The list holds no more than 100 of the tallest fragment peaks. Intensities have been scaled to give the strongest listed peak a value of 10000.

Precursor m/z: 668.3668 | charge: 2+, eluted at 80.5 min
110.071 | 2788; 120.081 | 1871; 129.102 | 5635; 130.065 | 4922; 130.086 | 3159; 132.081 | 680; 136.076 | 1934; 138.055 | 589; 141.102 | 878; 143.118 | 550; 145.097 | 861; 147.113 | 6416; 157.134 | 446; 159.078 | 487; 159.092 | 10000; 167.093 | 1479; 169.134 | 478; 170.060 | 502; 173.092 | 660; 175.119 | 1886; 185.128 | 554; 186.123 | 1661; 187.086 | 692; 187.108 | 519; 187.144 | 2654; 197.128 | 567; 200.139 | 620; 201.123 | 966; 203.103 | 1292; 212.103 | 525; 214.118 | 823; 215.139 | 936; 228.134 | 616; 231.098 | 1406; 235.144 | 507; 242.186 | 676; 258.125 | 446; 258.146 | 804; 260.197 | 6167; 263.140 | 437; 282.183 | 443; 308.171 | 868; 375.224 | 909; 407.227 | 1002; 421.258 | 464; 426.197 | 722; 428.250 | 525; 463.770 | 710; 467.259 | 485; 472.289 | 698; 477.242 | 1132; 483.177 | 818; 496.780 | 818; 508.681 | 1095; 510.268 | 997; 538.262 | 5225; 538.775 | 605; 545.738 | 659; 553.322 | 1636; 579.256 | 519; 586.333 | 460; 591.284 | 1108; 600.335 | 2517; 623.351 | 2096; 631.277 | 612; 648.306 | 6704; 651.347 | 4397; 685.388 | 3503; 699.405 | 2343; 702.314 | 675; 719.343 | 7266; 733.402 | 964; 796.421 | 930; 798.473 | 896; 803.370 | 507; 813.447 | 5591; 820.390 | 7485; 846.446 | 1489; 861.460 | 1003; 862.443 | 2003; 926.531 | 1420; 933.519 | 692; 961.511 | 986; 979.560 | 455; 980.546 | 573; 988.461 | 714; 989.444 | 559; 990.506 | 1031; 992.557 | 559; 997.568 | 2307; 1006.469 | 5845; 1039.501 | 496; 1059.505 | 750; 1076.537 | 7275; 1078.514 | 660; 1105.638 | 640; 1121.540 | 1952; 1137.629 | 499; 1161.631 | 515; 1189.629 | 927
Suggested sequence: TELH(cam)IPNVDLK - 0.90
Modifications: carbamidomethylation on H4
Chemical formula: C59H98N16O19
Monoisotopic mass: 1334.7194 Da
Mass error: -0.3 ppm
Explained intensity: 38%
Cleavages seen: 8 of 10
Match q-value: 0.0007
From protein: Basigin (BSG, A0AAA9SSZ2)
Residues: 216-226
Protein's organism: Bos taurus
Neutral mass: 1334.719 Da
Residues the ladder does not order: T1-E2, P6-N7
Matched peaks:
immonium H	110.07
y_1-18	129.10
y_1-17	130.09
y_1	147.11
a_2	203.10
b_2	231.10
y_2-18	242.19
y_2	260.20
y_3	375.22
internal LH(cam)I	421.26
internal PNVD	426.20
y_8(2+)	496.78
a_4	510.27
b_4	538.26
b_9(2+)	538.78
y_9(2+)	553.32
a_5	623.35
b_5	651.35
y_6	685.39
y_7	798.47
b_7	862.44
a_8	933.52
b_8	961.51
y_8	992.56
b_9-17	1059.51
b_9	1076.54
y_9	1105.64
a_10	1161.63
b_10	1189.63

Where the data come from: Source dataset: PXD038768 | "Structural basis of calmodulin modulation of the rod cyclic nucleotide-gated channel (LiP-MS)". Origin (species): Bos taurus. Experimental condition: material: rod outer segment membranes. enzyme=trypsin. Spectra were acquired by HCD fragmentation; the instrument was Orbitrap Exploris 480.